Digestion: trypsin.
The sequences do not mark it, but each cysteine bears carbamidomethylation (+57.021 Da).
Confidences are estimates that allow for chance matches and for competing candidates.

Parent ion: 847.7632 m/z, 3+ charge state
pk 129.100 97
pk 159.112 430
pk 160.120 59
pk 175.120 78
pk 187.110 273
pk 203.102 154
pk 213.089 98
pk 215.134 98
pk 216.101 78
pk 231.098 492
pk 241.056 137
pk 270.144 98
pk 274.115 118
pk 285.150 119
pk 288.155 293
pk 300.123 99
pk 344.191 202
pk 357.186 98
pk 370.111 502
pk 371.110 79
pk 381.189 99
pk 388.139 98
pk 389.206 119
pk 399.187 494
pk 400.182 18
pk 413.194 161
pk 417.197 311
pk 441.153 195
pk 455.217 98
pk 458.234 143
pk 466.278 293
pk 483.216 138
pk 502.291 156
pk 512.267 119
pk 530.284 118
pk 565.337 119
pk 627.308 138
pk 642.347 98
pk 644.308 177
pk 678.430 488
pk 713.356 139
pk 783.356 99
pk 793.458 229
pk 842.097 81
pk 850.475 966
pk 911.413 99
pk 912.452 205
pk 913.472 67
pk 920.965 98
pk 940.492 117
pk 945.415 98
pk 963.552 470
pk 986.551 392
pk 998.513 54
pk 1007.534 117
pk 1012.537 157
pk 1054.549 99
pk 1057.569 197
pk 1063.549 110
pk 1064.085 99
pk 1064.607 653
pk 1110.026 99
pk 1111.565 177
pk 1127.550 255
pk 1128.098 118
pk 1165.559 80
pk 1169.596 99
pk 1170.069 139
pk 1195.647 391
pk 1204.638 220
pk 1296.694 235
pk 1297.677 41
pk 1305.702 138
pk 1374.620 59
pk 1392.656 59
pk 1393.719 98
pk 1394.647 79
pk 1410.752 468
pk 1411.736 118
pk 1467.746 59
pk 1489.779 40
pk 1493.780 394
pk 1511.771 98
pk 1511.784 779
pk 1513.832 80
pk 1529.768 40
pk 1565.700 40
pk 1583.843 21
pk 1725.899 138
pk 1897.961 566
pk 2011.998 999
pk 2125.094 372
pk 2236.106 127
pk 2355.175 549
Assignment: SVTELNGDTITNTMTLGDIVYKR
Confidence in the match: secure
PTMs: none; Theoretical neutral mass: 2540.2792 Da; Precursor mass error: -4.5 ppm; Bond coverage: 19 of 22; Order not shown by the fragments: S1-V2, T9-I10, Y21-K22
Assignments: a2 159.112, y1 175.120, b2 187.110, internal TE-28 203.102, internal TE-18 213.089, internal TI 215.134, internal TN 216.101, internal TE 231.098, b3-18 270.144, internal LNG 285.150, b3 288.155, internal NGDT 388.139, a4 389.206, b4-18 399.187, internal LNGD 400.182, b4 417.197, y3 466.278, a5 502.291, b5-18 512.267, b5 530.284, y4 565.337, b6-17 627.308, b6 644.308, y5 678.430, y6 793.458, precursor-17^3 842.097, y7 850.475, y16-17^2 912.452, y16^2 920.965, y17-18^2 940.492, y8 963.552, y19-17^2 1054.549, y9 1064.607, y20^2 1127.550, y21-17^2 1169.596, y10 1195.647, y11 1296.694, y11 isotope 1297.677, y12-17 1393.719, y12 1410.752, y12 isotope 1411.736, y13-18 1493.780, y13 1511.784, y15 1725.899, y17 1897.961, y18 2011.998, y19 2125.094, y20-18 2236.106, y21 2355.175